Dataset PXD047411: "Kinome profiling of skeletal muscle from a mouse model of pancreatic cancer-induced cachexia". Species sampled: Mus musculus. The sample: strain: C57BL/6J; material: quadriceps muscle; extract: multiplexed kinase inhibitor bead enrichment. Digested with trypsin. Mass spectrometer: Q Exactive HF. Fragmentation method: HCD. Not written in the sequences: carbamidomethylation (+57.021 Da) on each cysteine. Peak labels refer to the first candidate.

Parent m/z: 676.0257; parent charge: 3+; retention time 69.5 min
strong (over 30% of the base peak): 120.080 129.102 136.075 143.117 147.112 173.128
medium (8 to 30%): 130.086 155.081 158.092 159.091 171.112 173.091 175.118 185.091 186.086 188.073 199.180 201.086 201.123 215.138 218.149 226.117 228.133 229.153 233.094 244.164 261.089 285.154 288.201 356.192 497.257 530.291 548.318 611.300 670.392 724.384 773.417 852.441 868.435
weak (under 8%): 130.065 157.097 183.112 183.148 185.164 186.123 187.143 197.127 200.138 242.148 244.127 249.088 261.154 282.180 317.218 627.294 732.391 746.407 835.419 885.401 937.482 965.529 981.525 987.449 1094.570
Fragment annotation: y1 +K (147.112) | y2 +N (261.154) | y6 (773.417) | b2 +KG (186.123) | b8 (835.419) | b10 2+ +SA (497.257) | y1-H2O (129.102) | y1-NH3 (130.086) | y2-NH3 (244.127) | imm. F (120.080)
Peptide candidates:
- KGSSFQTVSALFRENLNK (confidence 0.90)
PTMs: none
Chemical formula: C89H144N26O28
Monoisotopic mass: 2025.0643 Da
Error: -4.5 ppm
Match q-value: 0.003
Measured neutral mass: 2025.055 Da